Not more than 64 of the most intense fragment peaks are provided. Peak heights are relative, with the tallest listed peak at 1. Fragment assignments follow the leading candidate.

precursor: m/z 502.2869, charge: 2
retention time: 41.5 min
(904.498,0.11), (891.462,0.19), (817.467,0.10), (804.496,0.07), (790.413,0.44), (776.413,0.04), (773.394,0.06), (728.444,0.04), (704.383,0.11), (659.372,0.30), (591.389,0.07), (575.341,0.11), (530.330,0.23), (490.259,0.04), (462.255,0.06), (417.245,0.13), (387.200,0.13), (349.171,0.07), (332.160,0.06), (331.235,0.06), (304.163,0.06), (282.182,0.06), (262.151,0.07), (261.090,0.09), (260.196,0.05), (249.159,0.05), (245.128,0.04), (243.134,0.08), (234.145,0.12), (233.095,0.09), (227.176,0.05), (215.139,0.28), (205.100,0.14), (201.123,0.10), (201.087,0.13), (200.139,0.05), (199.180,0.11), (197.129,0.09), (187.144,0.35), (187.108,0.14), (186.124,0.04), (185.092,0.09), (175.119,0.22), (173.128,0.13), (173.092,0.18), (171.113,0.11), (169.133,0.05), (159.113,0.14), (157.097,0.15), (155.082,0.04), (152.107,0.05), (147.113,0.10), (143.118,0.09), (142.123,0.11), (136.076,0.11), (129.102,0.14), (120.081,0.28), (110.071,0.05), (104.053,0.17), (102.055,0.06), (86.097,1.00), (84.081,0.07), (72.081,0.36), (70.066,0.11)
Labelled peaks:
  72.08 Imm-V
  84.08 Imm-K-17
  86.10 Imm-L/I
  102.06 Imm-E
  129.10 y1-18
  147.11 y1
  159.11 a2
  187.11 b2
  234.15 y2
  282.18 b3-18
  349.17 y3
  462.26 y4
  575.34 y5
  704.38 y6
  817.47 y7
  904.50 y8
Proposed sequence: VSLEILDSK, 0.99
Modified residues: none; Chemical formula: C44H78N10O16; Mass error: -0.5 ppm; Matched intensity: 33%; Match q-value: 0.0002; Source protein: Smoothelin domain-containing protein (PSYICH_LOCUS10313, A0A9P0CW00); Residues: 2261-2269; Taxon: Psylliodes chrysocephalus; Neutral mass: 1002.559 Da
Probable co-eluting peptide: LTMEILER, 2+, precursor 502.78. Ions: y1 175.12, b2 215.14, y2 304.16, y3 417.25, y4 530.33, y5 659.37, y6 790.41, y7 891.46

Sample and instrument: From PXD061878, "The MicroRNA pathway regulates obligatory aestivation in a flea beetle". The sample was taken from Psylliodes chrysocephalus. The protein sample was treated with trypsin for digestion. Recorded with HCD fragmentation (instrument: Q Exactive).